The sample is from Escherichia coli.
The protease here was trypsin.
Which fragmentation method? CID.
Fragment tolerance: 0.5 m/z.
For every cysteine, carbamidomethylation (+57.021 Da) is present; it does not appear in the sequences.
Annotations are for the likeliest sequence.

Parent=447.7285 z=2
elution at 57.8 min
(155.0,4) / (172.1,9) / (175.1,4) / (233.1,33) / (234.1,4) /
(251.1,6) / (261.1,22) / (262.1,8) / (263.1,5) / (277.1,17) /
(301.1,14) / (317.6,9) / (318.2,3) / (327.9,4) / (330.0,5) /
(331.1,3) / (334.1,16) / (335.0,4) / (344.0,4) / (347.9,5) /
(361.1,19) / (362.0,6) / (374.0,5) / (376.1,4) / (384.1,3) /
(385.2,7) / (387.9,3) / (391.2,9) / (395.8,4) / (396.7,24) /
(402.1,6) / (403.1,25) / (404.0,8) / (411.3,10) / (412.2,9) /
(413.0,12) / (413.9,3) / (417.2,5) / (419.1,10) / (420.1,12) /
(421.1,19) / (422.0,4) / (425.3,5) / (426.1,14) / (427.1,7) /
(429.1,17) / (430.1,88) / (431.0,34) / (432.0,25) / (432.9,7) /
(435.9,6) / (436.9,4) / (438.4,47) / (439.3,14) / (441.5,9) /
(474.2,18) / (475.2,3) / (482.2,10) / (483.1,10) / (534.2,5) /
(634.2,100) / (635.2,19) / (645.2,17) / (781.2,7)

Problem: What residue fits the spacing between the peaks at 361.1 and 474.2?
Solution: The spacing comes out at 113.1. That corresponds to leucine or isoleucine (L/I), residue mass 113.1.

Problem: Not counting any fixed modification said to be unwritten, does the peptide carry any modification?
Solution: No, none to report.

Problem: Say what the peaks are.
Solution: 175.1 (y1 +R) | 361.1 (y3 +GE) | 474.2 (y4 +L) | 634.2 (y5 +C) | 317.6 (y5^2+) | 391.2 (y6^2+ +F) | 261.1 (b2 +LF) | 421.1 (b3 +C) | 534.2 (b4 +L) | 403.1 (b3-H2O) | 233.1 (a2) | 438.4 (prec-H2O^2+) | 362.0 (y3 M+1) | 404.0 (b3-H2O M+1) | 422.0 (b3 M+1) | 475.2 (y4 M+1) | 635.2 (y5 M+1)

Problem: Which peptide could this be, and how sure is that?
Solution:
1. LFCLGER (98%)

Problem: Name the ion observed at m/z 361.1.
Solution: The signal at m/z 361.1 is annotated y3: the last 3 residues (GER), charge 1+.